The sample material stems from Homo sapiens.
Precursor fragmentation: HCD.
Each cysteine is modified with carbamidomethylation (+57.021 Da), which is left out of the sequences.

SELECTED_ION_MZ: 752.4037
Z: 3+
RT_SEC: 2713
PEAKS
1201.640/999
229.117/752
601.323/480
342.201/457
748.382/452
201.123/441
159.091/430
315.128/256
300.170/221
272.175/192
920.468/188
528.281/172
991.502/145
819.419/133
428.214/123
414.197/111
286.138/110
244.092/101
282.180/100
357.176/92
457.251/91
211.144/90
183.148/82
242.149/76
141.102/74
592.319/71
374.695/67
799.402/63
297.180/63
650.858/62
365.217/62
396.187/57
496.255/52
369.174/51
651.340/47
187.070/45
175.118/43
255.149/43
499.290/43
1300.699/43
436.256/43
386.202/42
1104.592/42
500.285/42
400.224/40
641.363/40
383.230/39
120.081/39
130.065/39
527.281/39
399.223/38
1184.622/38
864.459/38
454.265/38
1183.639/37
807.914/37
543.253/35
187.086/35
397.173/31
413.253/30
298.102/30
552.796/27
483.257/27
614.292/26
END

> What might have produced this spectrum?
DLLWLQDAVPLATAPGHGPQR
How sure: 99%

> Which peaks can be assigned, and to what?
159.09 is imm W | 175.12 is y1 | 183.15 is internal PL-CO | 187.07 is internal DA | 201.12 is a2 | 211.14 is internal PL | 229.12 is b2 | 242.15 is internal LQ | 244.09 is internal QD | 272.18 is internal LW-CO | 282.18 is internal PLA | 286.14 is internal DAV | 300.17 is internal LW | 315.13 is internal QDA | 342.20 is b3 | 357.18 is internal LQD | 374.70 is y7++ | 383.23 is internal PLAT | 413.25 is internal LLW | 414.20 is internal QDAV | 428.21 is internal LQDA | 454.27 is internal PLATA | 457.25 is y4 | 496.26 is y10++ | 500.29 is a4 | 528.28 is b4 | 543.25 is internal WLQD | 552.80 is y11++ | 592.32 is y12-H2O++ | 601.32 is y12++ | 641.36 is b5 | 650.86 is y13++ | 748.38 is y7 | 799.40 is y16-NH3++ | 807.91 is y16++ | 819.42 is y8 | 864.46 is y17++ | 920.47 is y9 | 991.50 is y10 | 1104.59 is y11 | 1183.64 is y12-H2O | 1184.62 is y12-NH3 | 1201.64 is y12 | 1300.70 is y13